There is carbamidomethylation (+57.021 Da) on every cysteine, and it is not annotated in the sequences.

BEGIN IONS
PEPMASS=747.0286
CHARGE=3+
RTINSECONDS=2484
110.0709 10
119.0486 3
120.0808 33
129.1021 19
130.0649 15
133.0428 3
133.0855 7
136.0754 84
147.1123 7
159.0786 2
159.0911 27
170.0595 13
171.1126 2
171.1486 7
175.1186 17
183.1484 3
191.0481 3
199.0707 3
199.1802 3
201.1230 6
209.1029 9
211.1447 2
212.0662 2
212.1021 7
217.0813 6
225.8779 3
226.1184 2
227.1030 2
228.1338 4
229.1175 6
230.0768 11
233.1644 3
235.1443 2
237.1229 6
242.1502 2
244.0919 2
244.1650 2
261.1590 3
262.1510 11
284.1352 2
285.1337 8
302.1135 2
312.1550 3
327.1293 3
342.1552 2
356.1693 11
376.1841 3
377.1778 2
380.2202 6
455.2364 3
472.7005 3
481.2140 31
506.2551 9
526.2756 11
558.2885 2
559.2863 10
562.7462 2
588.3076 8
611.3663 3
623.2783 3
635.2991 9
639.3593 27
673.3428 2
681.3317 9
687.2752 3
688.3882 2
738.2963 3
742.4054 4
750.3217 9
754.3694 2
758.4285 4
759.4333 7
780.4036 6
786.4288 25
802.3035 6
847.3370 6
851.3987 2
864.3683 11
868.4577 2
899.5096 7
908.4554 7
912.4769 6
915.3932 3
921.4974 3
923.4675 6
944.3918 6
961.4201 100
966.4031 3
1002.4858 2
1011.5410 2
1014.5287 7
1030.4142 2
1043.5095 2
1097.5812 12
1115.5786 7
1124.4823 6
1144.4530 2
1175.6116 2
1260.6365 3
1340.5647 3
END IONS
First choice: FHGLAIFLDTYPNDETTER (0.99)
Share of listed intensity explained: 63%
Observed mass: 2238.064 Da
Order not shown by the fragments: F1-H2, T16-E18
What each peak is: Imm-H at 110.0709; Imm-F at 120.0808; Imm-Y at 136.0754; internal GL at 171.1126; y1 at 175.1186; internal DT-H2O at 199.0707; internal LD-CO at 201.1230; internal PN at 212.1021; internal DT at 217.0813; internal LD at 229.1175; internal ND at 230.0768; internal IF-CO at 233.1644; internal GLA at 242.1502; internal IF at 261.1590; b2 at 285.1337; internal PND at 327.1293; b3 at 342.1552; internal FLD at 376.1841; b4 at 455.2364; y8-NH3(2+) at 472.7005; y8(2+) at 481.2140; y4 at 506.2551; b5 at 526.2756; y9(2+) at 562.7462; a6 at 611.3663; y5 at 635.2991; b6 at 639.3593; y6 at 750.3217; a7 at 758.4285; b7 at 786.4288; y7-NH3 at 847.3370; y7 at 864.3683; b8 at 899.5096; y8-NH3 at 944.3918; y8 at 961.4201; b9 at 1014.5287; b10-H2O at 1097.5812; b10 at 1115.5786; y9 at 1124.4823; b11-H2O at 1260.6365; y11 at 1340.5647

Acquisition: The origin of the sample is Homo sapiens. Sample conditions: material: urine; clinical group: healthy; extract: protein fraction (ultrafiltration retentate, digested); fraction: fraction 6; method: LC-MS/MS, Q Exactive. Fragmentation was carried out by HCD.